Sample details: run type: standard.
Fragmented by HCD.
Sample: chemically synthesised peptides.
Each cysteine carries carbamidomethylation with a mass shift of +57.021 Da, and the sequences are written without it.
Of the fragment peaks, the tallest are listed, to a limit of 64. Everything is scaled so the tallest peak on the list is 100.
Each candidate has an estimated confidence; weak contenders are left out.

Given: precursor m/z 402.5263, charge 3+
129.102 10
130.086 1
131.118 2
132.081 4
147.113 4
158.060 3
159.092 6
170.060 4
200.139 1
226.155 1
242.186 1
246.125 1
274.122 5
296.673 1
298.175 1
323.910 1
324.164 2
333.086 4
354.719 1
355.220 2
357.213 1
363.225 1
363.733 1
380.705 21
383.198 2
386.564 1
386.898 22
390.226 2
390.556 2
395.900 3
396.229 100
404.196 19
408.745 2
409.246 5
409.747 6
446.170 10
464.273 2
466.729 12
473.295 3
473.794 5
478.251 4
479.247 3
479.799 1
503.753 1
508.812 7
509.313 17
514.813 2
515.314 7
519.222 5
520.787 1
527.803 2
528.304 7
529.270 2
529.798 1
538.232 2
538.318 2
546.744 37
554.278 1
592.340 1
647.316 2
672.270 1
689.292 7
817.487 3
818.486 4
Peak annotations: 129.102 (y1-H2O), 130.086 (y1-NH3), 147.113 (y1), 246.125 (a2), 274.122 (b2), 324.164 (y5²⁺), 333.086 (int CGD), 357.213 (int DLK), 380.705 (y6²⁺), 404.196 (y3), 446.170 (b4), 466.729 (y8²⁺), 519.222 (y4), 538.232 (y9-NH3²⁺), 546.744 (y9²⁺), 647.316 (y5)
Hits:
  ICGDLKDPCK [secure]
Modified residues: only the fixed ones; Calculated mass: 1204.5580 Da; Precursor error: -0.8 ppm; Intensity explained: 34%; Order not shown by the fragments: G3-D4, P8-C9